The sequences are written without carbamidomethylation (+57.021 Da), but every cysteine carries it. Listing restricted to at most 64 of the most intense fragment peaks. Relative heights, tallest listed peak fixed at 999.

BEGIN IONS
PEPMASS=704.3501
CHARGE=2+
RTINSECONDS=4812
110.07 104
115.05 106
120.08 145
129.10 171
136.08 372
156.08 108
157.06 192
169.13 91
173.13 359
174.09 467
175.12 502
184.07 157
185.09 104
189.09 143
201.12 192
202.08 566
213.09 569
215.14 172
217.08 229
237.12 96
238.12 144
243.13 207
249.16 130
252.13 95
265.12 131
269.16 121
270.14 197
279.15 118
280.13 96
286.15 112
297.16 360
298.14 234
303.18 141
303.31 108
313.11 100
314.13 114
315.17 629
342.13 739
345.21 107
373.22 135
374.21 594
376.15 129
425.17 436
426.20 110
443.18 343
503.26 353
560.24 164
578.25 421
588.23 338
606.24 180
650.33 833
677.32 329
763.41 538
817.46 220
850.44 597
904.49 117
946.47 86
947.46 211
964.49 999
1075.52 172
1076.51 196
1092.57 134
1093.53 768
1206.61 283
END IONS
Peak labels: 120.08: imm(F) | 173.13: int(SL-28) | 174.09: a2 | 175.12: y1 | 184.07: b2-18 | 201.12: int(SL) | 202.08: b2 | 215.14: int(LE-28) | 243.13: int(LE) | 286.15: y2-17 | 297.16: b3-18 | 298.14: b3-17 | 303.18: y2 | 315.17: b3 | 374.21: y3 | 426.20: b4-18 | 503.26: y4 | 650.33: y5 | 763.41: y6 | 850.44: y7 | 946.47: y8-18 | 947.46: y8-17 | 964.49: y8 | 1075.52: y9-18 | 1076.51: y9-17 | 1093.53: y9 | 1206.61: y10
Suggested sequence: NSLENSLFEAQR
Reliability: 99%
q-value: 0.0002
Protein: Ciliary rootlet coiled-coil protein 2 (Crocc2, F6XLV1)
Residues: 812-823
Measured neutral mass: 1406.686 Da
Order taken from the database: N1-S2

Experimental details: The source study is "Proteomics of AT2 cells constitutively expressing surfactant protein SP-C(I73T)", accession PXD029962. The specimen is from Mus musculus. Experimental condition: strain: C57BL/6J; material: isolated lung alveolar type 2 cells; genotype: wild type (WT/CreERT). The digestion used trypsin. The fragmentation method was HCD, and the measurements were made on Q Exactive HF.